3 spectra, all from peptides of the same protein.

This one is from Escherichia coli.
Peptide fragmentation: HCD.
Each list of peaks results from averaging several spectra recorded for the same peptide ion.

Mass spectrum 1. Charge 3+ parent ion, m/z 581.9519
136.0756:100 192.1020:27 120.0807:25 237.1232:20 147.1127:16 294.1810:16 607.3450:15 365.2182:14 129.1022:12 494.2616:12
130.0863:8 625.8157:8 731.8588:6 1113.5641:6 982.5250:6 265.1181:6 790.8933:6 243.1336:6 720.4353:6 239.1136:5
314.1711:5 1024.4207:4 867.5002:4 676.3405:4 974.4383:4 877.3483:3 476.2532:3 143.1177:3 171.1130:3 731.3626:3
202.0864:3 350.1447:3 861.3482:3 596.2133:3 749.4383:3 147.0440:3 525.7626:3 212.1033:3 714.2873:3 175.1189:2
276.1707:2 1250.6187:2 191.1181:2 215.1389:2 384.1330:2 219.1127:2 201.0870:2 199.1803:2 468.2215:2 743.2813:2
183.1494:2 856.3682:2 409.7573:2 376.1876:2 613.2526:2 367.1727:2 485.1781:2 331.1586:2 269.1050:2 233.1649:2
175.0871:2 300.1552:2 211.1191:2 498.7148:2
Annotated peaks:
- 147.11: y1
- 294.18: y2
- 365.22: y3
- 494.26: y4
- 607.35: y5
- 720.44: y6
- 867.50: y7
- 982.53: y8
- 1113.56: y9
- 676.34: y11++
- 790.89: y13++
- 265.12: b2
- 877.35: b7
- 1024.42: b8
- 129.10: y1-H2O
- 130.09: y1-NH3
- 276.17: y2-H2O
- 476.25: y4-H2O
- 731.36: y12-H2O++
- 731.86: y12-NH3++
- 237.12: a2
- 191.12: int(AF-CO)
- 201.09: int(EA)
- 211.12: int(TH-CO)
- 215.14: int(IE-CO)
- 219.11: int(AF)
- 239.11: int(TH)
- 243.13: int(IE)
- 269.11: int(HM)
- 314.17: int(IEA)
- 331.16: int(TQT)
- 367.17: int(QTH)
- 376.19: int(DFI)
- 384.13: int(HMD)
- 468.22: int(TQTH)
- 485.18: int(THMD)
- 120.08: imm F
- 136.08: imm Y
Call: YTQTHMDFIIEAFK - 0.99

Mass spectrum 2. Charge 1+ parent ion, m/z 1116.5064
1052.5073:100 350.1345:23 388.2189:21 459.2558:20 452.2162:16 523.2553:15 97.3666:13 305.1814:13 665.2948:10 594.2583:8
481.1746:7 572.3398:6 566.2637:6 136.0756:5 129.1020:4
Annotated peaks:
- 305.18: y3
- 452.22: y4
- 523.26: y5
- 350.13: b3
- 481.17: b4
- 594.26: b5
- 665.29: b6
- 129.10: y1-H2O
- 388.22: y4-CH4SO
- 459.26: y5-CH4SO
- 572.34: y6-CH4SO
- 566.26: a5
- 1052.51: prec-CH4SO
- 136.08: imm Y
Call: YADMLAM(+15.99)SAK - 0.99

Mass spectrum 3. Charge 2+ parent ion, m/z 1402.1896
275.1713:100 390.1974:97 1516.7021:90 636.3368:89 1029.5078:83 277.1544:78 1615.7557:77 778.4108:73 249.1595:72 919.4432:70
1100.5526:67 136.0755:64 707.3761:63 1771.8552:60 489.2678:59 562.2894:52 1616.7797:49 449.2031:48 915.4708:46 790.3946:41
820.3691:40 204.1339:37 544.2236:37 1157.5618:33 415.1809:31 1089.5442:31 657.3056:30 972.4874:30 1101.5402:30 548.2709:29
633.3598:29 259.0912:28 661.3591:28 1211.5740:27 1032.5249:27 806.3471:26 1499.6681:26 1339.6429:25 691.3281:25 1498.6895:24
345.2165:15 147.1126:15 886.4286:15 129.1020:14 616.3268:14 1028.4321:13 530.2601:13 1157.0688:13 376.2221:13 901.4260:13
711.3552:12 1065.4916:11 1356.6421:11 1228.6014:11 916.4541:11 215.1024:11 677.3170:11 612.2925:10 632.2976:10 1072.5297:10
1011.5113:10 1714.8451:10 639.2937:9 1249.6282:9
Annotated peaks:
- 147.11: y1
- 204.13: y2
- 275.17: y3
- 390.20: y4
- 489.27: y5
- 636.34: y6
- 707.38: y7
- 778.41: y8
- 915.47: y9
- 972.49: y10
- 1029.51: y11
- 1100.55: y12
- 1228.60: y13
- 1356.64: y14
- 1516.70: y15
- 1615.76: y16
- 1714.85: y17
- 1771.86: y18
- 886.43: y18++
- 1157.07: y23++
- 277.15: b2
- 376.22: b3
- 548.27: b5
- 661.36: b6
- 790.39: b7
- 919.44: b8
- 1032.52: b9
- 1089.54: b10
- 129.10: y1-H2O
- 1011.51: y11-H2O
- 1211.57: y13-NH3
- 1339.64: y14-NH3
- 1498.69: y15-H2O
- 1499.67: y15-NH3
- 530.26: b5-H2O
- 901.43: b8-H2O
- 249.16: a2
- 633.36: a6
- 215.10: int(VD)
- 259.09: int(EE)
- 415.18: int(DGLE)
- 136.08: imm Y
- 1101.54: y12 M+1
- 1157.56: y23++ M+1
- 1616.78: y16 M+1
Call: YLVDGLEEIGVVC(+57.02)QQAGGHAAFVDAGK - 0.99

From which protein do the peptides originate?
Tryptophanase (tnaA, P0A853).

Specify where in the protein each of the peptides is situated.
YADMLAMSAK (260-269), YLVDGLEEIGVVCQQAGGHAAFVDAGK (340-366), YTQTHMDFIIEAFK (427-440).

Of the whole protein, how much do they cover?
Out of 471 residues, 51; that is 11%.